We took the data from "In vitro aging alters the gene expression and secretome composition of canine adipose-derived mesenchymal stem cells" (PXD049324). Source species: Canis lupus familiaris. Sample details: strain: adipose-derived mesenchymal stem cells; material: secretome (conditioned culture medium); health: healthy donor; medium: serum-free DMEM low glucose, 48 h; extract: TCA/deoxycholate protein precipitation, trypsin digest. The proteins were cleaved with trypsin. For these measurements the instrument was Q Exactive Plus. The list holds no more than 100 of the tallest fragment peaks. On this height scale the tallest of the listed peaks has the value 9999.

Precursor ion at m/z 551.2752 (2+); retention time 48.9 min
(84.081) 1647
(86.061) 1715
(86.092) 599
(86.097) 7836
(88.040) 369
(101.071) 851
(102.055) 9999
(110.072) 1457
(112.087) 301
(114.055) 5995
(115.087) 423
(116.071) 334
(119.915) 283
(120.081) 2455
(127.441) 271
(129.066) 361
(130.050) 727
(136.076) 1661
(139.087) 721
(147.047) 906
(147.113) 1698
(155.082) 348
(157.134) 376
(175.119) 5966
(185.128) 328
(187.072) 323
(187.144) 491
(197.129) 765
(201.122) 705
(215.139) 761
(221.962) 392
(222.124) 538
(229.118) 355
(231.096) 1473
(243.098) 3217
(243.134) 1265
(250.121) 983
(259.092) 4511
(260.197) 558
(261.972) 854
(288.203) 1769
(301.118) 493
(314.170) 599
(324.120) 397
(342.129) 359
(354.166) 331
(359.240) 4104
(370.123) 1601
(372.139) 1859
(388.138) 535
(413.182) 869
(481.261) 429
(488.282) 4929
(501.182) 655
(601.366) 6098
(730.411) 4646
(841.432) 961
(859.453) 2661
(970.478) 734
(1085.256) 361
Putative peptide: (+42.01)-AEEELEALR
Match probability: 99%
Not ruled out: nothing close
Chemical formula: C46H76N12O19
Cleavages seen: 8 of 8
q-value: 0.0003
Organism: Canis lupus
Precursor neutral mass: 1100.536 Da
Order not shown by the fragments: none
Matched peaks: 175.119 is y1 +R; 288.203 is y2 +L; 359.240 is y3 +A; 488.282 is y4 +E; 601.366 is y5 +L; 730.411 is y6 +E; 859.453 is y7 +E; 114.055 is b1 +(+42.01)-A; 243.098 is b2 +E; 372.139 is b3 +E; 501.182 is b4 +E; 970.478 is y8-18; 86.061 is a1; 157.134 is int AL-28; 185.128 is int AL; 215.139 is int EL-28; 231.096 is int EE-28; 243.134 is int EL; 259.092 is int EE; 314.170 is int LEA; 370.123 is int EEE-18; 388.138 is int EEE; 86.097 is L/I immonium; 102.055 is E immonium; 112.087 is R-17 immonium